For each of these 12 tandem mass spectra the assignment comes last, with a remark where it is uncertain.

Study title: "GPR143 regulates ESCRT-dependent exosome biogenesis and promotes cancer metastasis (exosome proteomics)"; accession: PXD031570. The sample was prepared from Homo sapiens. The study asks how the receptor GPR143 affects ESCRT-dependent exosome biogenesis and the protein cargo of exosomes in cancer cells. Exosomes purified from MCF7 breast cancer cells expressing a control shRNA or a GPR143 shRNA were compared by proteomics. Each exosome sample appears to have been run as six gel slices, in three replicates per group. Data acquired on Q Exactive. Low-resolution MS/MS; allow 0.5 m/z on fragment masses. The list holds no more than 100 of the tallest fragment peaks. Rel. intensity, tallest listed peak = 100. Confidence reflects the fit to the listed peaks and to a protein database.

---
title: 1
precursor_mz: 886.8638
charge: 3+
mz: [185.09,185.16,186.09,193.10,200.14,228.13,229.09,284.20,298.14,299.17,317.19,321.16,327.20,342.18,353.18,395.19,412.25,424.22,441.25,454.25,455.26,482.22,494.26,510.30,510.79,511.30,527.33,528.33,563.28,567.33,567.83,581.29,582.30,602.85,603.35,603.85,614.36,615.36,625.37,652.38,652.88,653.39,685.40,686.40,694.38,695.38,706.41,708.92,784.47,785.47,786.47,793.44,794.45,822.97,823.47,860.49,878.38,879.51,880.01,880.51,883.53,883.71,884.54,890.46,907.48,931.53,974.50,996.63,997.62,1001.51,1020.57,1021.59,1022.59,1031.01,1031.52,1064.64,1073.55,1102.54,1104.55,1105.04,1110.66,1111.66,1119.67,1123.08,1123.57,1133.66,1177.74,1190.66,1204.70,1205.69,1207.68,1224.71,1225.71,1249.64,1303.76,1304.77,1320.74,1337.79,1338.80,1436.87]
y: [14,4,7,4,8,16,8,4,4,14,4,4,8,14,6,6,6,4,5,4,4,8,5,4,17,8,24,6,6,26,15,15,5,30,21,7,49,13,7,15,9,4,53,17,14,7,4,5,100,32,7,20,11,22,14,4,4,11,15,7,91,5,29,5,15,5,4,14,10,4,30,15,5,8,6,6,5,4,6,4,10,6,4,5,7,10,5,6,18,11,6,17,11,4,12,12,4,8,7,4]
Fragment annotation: -
Peptide: not identified
Measured neutral mass: 2657.570 Da

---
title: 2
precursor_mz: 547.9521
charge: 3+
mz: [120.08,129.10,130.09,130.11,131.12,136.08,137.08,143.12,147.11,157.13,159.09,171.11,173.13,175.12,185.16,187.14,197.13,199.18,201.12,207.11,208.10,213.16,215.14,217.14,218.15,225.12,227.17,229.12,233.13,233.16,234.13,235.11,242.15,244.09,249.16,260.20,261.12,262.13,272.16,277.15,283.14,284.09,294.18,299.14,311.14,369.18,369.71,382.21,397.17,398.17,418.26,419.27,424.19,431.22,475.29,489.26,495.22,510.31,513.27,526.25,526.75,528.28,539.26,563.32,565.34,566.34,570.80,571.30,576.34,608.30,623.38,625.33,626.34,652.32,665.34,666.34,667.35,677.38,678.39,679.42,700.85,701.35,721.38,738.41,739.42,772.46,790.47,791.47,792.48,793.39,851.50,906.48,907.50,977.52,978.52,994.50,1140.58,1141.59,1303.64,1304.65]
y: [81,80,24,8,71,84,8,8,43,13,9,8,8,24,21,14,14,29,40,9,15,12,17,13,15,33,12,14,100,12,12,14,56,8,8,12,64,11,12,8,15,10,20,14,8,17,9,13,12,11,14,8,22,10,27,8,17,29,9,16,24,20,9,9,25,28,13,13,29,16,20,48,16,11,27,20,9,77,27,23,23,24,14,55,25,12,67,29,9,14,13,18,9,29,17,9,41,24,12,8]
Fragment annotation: y1 +K (147.11), y2 +L (260.20), y5 +TDS (563.32), y6 +N (677.38), y7 +L (790.47), y8(2+) +A (431.22), y9(2+) +Q (495.22), b2 +KL (242.15), b4 +RS(ph) (565.34), b4(2+) (283.14), b5 +S (652.32), b7 +QA (851.50), y1-H2O (129.10), y6 M+1 (678.39), y7 M+1 (791.47)
Peptide: KLRS(ph)SQALNTDSLK with an M+1 precursor (moderate); KLRSS(ph)QALNTDSLK with an M+1 precursor (very weak)
Too few site-determining ions to place the modification firmly.
Measured neutral mass: 1640.834 Da (M+1 peak)

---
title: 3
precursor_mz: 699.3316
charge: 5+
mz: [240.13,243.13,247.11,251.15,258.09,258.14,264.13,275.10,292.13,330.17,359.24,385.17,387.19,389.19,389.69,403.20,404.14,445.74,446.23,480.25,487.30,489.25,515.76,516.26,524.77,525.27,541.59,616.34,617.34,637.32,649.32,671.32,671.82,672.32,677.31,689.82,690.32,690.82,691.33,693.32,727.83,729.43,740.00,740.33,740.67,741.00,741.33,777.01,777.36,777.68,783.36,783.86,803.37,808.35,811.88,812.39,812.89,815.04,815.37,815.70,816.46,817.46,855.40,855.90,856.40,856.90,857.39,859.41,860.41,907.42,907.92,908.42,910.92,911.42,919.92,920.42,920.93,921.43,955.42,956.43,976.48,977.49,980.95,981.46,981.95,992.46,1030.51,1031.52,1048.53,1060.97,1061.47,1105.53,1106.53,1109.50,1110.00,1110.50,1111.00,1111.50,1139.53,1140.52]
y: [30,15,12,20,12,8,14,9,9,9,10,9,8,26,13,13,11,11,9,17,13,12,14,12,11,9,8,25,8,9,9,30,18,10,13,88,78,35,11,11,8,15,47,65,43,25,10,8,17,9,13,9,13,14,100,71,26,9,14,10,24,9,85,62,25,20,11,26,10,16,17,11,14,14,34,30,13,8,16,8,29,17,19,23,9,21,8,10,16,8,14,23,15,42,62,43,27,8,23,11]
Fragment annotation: -
Peptide: not identified
Measured neutral mass: 3491.622 Da

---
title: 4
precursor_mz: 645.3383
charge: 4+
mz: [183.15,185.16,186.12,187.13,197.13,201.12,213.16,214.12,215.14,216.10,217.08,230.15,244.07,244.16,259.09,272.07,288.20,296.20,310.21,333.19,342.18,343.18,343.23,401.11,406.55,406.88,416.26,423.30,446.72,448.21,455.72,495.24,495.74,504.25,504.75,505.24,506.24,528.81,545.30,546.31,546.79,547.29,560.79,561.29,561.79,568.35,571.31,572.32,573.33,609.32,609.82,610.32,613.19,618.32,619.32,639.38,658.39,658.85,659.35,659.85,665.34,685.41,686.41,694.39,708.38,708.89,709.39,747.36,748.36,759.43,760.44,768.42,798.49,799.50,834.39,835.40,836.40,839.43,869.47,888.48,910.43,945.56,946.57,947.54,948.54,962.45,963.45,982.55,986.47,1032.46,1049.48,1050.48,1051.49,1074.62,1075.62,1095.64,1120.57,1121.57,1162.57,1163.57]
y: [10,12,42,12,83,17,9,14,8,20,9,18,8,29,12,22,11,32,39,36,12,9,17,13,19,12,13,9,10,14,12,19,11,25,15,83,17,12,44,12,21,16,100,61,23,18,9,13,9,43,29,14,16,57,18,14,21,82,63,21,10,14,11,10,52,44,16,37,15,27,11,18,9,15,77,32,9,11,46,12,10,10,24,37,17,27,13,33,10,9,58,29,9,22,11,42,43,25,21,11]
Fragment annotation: -
Peptide: not identified
Measured neutral mass: 2577.324 Da

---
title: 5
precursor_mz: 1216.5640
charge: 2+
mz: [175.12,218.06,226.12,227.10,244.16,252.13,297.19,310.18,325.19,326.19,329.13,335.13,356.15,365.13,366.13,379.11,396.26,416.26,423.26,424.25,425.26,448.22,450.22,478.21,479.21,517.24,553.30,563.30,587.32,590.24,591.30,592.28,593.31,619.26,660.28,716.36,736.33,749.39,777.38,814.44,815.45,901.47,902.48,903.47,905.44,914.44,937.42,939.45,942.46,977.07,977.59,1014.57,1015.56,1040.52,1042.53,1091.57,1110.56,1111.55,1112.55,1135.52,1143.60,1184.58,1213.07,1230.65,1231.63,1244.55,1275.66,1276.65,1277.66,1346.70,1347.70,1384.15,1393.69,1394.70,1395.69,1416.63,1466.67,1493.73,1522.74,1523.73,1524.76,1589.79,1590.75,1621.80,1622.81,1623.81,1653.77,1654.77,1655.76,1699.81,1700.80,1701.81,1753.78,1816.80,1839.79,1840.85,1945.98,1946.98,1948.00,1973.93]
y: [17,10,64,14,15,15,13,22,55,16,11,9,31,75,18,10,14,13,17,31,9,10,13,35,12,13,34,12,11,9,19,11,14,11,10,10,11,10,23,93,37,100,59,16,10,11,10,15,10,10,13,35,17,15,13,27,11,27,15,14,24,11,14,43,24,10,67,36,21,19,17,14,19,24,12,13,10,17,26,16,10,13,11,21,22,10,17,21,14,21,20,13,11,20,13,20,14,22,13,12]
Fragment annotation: -
Peptide: unknown
Measured neutral mass: 2431.113 Da

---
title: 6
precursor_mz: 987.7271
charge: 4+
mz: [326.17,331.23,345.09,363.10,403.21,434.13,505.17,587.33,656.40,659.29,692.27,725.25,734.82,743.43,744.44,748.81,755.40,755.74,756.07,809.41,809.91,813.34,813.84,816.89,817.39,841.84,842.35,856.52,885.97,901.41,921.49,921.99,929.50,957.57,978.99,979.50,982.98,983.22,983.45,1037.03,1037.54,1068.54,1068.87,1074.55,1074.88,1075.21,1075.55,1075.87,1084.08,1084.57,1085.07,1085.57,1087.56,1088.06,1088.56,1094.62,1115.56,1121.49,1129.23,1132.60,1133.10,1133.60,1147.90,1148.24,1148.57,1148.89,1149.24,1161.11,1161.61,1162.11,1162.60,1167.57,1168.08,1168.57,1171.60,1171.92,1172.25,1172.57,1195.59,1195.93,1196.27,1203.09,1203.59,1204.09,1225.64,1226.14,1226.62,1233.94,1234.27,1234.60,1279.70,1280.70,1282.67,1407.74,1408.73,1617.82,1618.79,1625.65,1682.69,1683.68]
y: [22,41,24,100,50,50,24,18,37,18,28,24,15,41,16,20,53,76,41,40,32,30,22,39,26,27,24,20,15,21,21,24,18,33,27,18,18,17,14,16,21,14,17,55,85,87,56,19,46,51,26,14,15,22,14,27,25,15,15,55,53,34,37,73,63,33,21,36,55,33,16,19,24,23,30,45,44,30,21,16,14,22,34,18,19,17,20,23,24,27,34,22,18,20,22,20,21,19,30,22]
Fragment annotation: -
Peptide: not identified
Measured neutral mass: 3946.879 Da

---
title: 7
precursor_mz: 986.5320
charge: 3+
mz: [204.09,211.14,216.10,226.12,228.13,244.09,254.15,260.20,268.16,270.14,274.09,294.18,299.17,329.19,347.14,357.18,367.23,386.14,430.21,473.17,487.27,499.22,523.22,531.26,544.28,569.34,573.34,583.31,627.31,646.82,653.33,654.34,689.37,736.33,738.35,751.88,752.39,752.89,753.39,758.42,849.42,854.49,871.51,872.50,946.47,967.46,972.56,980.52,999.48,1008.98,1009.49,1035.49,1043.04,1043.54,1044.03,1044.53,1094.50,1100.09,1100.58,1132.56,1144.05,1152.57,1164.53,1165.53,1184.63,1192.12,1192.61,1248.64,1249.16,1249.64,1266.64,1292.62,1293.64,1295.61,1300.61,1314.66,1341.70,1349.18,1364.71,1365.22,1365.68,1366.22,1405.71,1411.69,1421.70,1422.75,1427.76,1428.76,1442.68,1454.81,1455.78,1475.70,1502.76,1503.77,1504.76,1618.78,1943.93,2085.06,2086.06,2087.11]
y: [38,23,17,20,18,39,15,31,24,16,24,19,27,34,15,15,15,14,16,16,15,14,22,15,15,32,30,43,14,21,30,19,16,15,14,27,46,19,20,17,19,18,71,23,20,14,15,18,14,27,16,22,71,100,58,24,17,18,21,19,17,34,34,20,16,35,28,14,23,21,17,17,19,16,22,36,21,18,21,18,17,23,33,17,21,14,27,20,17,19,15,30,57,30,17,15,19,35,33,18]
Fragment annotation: y7 (758.42), y8 +L (871.51), y20(3+) (738.35), b4(2+) (211.14), b5(2+) +N (268.16), b19(2+) (1043.54), b20(2+) +L (1100.09), b22(2+) +LA (1192.12), b25(2+) +EVA (1341.70), b26(2+) +K (1405.71), y8-NH3 (854.49), a12 (1300.61), prec-H2O(3+) (980.52)
Peptide: (ac)-AGHINPLIIY(ph)GGPC(cam)TGKTLLLAEVAKK with an M+1 precursor (very weak); (ac)-AGHINPLIIYGGPC(cam)TGKT(ph)LLLAEVAKK with an M+1 precursor (very weak)
Too few site-determining ions to place the modification firmly.
Measured neutral mass: 2956.574 Da (M+1 peak)

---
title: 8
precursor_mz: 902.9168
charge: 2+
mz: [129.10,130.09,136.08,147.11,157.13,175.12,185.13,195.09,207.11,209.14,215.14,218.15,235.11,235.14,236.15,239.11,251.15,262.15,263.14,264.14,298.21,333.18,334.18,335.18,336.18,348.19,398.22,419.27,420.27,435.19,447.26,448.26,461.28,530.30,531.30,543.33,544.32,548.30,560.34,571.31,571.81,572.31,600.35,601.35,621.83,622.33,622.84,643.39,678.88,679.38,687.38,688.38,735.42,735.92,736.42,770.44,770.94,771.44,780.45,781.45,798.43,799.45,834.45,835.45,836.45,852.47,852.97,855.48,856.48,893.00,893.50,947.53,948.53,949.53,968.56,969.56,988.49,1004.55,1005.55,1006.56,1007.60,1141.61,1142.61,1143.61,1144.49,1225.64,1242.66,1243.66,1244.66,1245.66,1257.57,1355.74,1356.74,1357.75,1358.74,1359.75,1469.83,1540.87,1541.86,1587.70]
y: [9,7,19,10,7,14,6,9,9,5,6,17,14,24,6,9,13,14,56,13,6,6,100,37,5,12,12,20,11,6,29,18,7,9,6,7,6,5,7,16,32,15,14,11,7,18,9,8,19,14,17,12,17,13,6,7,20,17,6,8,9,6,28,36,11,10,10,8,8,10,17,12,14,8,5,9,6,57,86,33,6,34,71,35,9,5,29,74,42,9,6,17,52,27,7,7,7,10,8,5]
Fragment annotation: y1 +K (147.11), y2 +D (262.15), y5 +RLR (687.38), y10 (1356.74), y10(2+) (678.88), y11(2+) +N (735.92), b7 (1005.55), y1-H2O (129.10), b5-H2O (643.39), b7-NH3 (988.49), b9-NH3 (1257.57), immonium Y (136.08), b7 M+1 (1006.56), y10 M+1 (1357.75)
Peptide: (ac)-EYNDPT(ph)YLRLRDK (moderate); (ac)-EYNDPTY(ph)LRLRDK (very weak)
Too few site-determining ions to place the modification firmly.
Measured neutral mass: 1803.819 Da

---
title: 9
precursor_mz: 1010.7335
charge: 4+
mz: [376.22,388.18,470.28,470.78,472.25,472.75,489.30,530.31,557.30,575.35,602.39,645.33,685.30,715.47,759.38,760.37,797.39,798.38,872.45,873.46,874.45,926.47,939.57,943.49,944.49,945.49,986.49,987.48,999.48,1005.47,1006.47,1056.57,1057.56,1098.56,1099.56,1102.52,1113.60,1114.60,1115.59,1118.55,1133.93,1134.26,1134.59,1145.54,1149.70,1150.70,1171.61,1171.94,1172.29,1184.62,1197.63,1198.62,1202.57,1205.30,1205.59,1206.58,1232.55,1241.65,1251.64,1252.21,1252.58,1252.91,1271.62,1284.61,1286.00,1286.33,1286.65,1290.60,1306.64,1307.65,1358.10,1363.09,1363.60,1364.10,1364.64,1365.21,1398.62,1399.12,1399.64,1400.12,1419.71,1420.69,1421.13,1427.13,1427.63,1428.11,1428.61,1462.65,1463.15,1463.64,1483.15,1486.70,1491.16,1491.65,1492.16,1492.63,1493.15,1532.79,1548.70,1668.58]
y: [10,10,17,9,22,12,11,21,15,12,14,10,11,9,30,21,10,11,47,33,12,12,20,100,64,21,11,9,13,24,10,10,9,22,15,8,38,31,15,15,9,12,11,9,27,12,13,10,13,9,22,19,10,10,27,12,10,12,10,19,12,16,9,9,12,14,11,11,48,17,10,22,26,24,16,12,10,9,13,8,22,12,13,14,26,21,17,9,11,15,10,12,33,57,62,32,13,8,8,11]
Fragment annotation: y24(2+) (1363.60), b24(2+) (1463.64), b25(2+) +G (1492.16), b26(2+) +L (1548.70), y9-H2O (926.47), y21(2+) or b10-NH3 (1184.62), y23(2+) or b22(2+) (1306.64), prec-H3PO4(4+) (986.49)
Peptide: LLPVS(ph)VRENLLNDEFIQLLTGS(ph)FS(ph)GLAQ(deam)PDSQIGK (very weak); LLPVS(ph)VRENLLNDEFIQLLTGS(ph)FS(ph)GLAQPDSQ(deam)IGK (very weak); LLPVS(ph)VREN(deam)LLNDEFIQLLTGS(ph)FS(ph)GLAQPDSQIGK (very weak); LLPVS(ph)VRENLLN(deam)DEFIQLLTGS(ph)FS(ph)GLAQPDSQIGK (very weak)
Measured neutral mass: 4038.905 Da

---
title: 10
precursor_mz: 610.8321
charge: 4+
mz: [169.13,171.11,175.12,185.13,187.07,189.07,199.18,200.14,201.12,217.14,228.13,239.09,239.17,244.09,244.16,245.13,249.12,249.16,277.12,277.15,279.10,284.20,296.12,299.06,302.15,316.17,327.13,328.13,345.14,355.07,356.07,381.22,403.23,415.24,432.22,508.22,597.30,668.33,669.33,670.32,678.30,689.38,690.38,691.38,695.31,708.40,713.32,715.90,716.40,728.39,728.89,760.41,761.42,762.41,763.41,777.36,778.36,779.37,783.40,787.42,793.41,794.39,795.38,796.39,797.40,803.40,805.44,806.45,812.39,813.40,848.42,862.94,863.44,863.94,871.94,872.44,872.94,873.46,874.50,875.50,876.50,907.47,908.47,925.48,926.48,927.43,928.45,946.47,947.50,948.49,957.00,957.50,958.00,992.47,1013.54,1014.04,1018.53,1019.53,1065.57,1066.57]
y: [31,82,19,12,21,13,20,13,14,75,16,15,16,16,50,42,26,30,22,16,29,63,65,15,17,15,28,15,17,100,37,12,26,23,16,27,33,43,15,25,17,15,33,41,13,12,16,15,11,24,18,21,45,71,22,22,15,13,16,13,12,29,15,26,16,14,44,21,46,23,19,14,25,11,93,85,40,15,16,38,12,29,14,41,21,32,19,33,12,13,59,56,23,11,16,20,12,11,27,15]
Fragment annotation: -
Peptide: not identified
Measured neutral mass: 2439.299 Da

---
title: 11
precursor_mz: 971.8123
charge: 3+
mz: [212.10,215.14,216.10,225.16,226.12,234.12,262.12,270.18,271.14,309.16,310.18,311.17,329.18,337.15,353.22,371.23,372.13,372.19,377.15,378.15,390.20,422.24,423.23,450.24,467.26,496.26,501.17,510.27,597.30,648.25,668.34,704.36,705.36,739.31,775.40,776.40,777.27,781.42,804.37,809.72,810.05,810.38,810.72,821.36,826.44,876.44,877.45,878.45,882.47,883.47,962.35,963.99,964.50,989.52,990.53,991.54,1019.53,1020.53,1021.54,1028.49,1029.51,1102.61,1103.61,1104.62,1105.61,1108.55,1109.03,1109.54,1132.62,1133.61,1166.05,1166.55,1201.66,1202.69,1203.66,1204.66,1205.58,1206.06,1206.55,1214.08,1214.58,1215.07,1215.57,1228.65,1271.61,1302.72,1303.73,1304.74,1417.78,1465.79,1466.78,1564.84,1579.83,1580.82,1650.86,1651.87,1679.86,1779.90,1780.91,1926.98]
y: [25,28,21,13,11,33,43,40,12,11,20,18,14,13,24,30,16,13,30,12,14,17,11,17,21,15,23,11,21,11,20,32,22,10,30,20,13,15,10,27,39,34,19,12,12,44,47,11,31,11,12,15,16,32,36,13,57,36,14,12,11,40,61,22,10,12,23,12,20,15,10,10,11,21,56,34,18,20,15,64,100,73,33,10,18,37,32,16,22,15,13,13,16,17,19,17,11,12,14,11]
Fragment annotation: -
Peptide: none found
Measured neutral mass: 2912.415 Da

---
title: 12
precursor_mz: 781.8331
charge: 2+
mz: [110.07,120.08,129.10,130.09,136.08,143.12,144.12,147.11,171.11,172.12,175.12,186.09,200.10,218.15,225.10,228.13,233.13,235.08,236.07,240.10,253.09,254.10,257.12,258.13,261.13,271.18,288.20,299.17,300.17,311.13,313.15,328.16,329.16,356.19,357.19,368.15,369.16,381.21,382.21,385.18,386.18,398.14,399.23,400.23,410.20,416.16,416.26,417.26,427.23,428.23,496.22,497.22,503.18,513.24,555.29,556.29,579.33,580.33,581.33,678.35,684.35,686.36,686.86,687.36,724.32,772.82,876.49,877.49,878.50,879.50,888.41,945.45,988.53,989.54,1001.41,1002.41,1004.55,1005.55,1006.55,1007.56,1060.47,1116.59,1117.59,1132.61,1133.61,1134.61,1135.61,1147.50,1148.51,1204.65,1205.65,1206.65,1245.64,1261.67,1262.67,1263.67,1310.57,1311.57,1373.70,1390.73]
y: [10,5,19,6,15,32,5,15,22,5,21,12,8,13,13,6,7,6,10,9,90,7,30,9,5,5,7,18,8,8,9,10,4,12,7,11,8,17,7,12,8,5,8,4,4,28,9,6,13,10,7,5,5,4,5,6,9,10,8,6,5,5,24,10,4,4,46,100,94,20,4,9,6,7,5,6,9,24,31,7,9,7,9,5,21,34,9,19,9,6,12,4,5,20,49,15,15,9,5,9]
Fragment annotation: y1 +K (147.11), y3 +LS(ph) (427.23), y4 +E (556.29), y5 +K (684.35), y9 (1134.61), b1 +(ac)-Q (171.11), b2 +K (299.17), b8 (1006.55), y1-H2O (129.10), y9-H2O (1116.59), y10-H2O (1245.64), y11-H2O (1373.70), b8-H2O (988.53), b8-NH3 (989.54), a1 (143.12), a2 (271.18), b9-H2O or y9-NH3 (1117.59), b8 M+1 (1007.56)
Peptide: (ac)-QKES(ph)GEPKELS(ph)K with an M+1 precursor (very strong)
PTMs: acetylation on the N-terminus, phosphorylation on S4 and phosphorylation on S11
Measured neutral mass: 1561.652 Da (M+1 peak)